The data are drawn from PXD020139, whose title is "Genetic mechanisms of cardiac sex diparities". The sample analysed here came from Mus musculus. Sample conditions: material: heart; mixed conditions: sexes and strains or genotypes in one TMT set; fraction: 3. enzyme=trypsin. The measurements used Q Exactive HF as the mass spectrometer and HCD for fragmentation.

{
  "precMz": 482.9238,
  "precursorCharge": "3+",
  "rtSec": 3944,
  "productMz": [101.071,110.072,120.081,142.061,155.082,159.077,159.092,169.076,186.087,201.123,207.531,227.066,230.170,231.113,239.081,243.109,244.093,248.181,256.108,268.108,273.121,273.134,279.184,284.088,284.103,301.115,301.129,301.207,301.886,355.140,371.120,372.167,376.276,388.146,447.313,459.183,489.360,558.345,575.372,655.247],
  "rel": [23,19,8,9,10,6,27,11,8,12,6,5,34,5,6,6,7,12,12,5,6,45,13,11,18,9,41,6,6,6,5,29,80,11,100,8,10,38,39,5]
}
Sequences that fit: {"NWASGQDLQAK[+229.1629]": "near certain"}
PTMs: a TMT 6/10/11-plex tag on K11; Elemental formula: C60[13C]4H100N17[15N]O20; Mass error: +2.1 ppm; Cleavages seen: 5 of 10; Protein: NADH dehydrogenase [ubiquinone] 1 alpha subcomplex subunit 7 (Ndufa7, Q9Z1P6); Protein's organism: Mus musculus; Order not fixed by the main ion series: N1-W2, S4-L8
Peaks accounted for:
101.071 Q immonium
159.077 internal AS
159.092 W immonium
186.087 internal GQ
230.170 whole tag
244.093 internal QD
273.121 internal SGQ
273.134 a2
284.103 b2-NH3
301.115 internal GQD
301.129 b2
355.140 b3-NH3
372.167 b3
376.276 y1
388.146 internal SGQD
447.313 y2
558.345 y3-NH3
575.372 y3